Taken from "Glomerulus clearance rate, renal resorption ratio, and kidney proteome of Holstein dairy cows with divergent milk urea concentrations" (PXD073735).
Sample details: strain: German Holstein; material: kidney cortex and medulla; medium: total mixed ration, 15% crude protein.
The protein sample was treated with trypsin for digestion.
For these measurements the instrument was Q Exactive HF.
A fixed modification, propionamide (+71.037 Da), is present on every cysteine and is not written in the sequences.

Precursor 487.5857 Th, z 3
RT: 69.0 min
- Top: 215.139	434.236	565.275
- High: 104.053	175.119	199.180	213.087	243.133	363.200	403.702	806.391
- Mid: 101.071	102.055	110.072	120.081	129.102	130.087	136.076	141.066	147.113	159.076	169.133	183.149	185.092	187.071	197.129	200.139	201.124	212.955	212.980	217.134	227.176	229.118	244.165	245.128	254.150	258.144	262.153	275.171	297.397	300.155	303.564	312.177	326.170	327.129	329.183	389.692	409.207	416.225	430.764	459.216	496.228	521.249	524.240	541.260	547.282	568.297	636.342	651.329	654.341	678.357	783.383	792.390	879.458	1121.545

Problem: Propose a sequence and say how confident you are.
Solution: LEPDLTNLMATSR 99%

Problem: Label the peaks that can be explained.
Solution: {"y1": 175.12, "y2": 262.15, "y3": 363.20, "y4": 434.24, "y5": 565.28, "y6": 678.36, "y7": 792.39, "y10": 1121.55, "b2": 243.13, "b5": 568.30, "b7": 783.38, "y2-NH3": 245.13, "y4-H2O": 416.23, "b6-H2O": 651.33, "b8-NH3": 879.46, "a2": 215.14, "PD-CO internal": 185.09, "DL-CO internal": 201.12, "PD internal": 213.09, "DL internal": 229.12, "PDL internal": 326.17, "LTN internal": 329.18, "PDLTN internal": 541.26, "PDLTNL internal": 654.34, "imm E": 102.06, "imm M": 104.05}